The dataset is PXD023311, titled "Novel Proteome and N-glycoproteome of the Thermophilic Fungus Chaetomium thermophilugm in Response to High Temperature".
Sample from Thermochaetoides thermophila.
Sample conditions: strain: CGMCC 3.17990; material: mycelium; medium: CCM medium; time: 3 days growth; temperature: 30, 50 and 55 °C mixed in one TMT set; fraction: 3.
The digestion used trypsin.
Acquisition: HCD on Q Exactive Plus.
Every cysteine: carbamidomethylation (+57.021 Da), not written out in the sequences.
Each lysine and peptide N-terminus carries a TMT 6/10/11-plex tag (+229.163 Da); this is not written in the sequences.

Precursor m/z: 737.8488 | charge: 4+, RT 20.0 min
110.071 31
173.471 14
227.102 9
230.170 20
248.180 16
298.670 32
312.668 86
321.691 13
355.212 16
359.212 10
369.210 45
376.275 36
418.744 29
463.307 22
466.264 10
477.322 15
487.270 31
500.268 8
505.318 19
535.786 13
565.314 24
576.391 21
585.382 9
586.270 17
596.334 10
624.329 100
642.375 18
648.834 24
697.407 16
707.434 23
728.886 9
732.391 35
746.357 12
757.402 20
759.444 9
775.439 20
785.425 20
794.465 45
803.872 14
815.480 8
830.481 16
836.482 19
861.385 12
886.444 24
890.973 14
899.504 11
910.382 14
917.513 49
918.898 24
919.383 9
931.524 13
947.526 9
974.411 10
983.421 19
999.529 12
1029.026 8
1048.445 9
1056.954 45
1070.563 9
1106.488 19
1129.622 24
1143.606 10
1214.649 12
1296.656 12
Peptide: EQHIVFEDDDCSDPTHSMLSK
Reliability: confident
Alternative assignments: n/a
PTMs: only the fixed ones
Chemical formula: C119[13C]8H196N30[15N]2O44S2
Backbone bonds with an ion: 17 of 20
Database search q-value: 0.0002
From protein: Uncharacterized protein (CTHT_0060540, G0SF23)
Position in protein: 444-464
Species: Chaetomium thermophilum
Measured neutral mass: 2947.366 Da
Order not shown by the fragments: C11-D13, P14-T15
Peak annotations:
mz,ion
376.275,y1
463.307,y2
576.391,y3
707.434,y4
794.465,y5
931.524,y6
466.264,y6 2+
1129.622,y8
565.314,y8 2+
746.357,y11 2+
803.872,y12 2+
861.385,y13 2+
918.898,y14 2+
983.421,y15 2+
1056.954,y16 2+
1106.488,y17 2+
359.212,b1
487.270,b2
624.329,b3
312.668,b3 2+
369.210,b4 2+
836.482,b5
418.744,b5 2+
910.382,b13 2+
974.411,y15-H2O 2+
1048.445,y16-NH3 2+
596.334,a3
110.071,imm H
230.170,tag ion
Probably co-isolated: ELISSASPEALEDHEK (3+, m/z 738.39): y2 505.318, b3 585.382, y3 642.375, y4 757.402, b5 759.444, b6 830.481, y5 886.444, b7 917.513, y6 999.529, y7 1070.563, b9 1143.606, b10 1214.649, y9 1296.656